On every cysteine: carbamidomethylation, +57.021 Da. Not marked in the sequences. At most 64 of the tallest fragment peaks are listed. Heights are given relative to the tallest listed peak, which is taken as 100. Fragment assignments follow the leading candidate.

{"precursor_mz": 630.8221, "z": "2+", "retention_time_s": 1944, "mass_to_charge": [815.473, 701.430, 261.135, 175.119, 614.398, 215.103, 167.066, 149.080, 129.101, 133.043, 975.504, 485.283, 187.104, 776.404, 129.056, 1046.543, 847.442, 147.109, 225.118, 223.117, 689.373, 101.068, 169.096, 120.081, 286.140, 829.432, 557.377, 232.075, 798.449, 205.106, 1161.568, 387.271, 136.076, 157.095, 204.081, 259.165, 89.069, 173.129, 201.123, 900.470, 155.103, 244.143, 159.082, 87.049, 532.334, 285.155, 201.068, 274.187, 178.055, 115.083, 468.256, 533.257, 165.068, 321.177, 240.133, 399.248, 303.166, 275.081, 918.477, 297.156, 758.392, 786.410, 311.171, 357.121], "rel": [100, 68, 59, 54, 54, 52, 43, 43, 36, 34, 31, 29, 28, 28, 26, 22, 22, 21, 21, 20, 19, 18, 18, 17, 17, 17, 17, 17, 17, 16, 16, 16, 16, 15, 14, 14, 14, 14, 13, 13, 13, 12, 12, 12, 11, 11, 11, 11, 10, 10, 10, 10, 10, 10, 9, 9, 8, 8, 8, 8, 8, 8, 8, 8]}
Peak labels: y1 175.12; y2 274.19; y3 387.27; y5 557.38; y6 614.40; y7 701.43; y8 815.47; y9 975.50; y10 1046.54; y11 1161.57; b2 215.10; b3 286.14; y8-NH3 798.45; immonium C(cam) 133.04
Peptide call: VDACNSGGLLVR 0.99
Modified residues: only the fixed ones
Elemental formula: C51H89N17O18S
Calculated monoisotopic mass: 1259.6292 Da
Mass error: +0.3 ppm
Matched intensity: 38%
Backbone bonds with an ion: 10 of 11
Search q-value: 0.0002
Source protein: S1 motif domain-containing protein (LOC112291297, A0A2K1JKB1)
Location: 109-120
Observed mass: 1259.630 Da
Stretches of unproven order: G8-L9

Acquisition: Sample details: organism: Physcomitrella patens. enzyme=trypsin. The instrument was Q Exactive.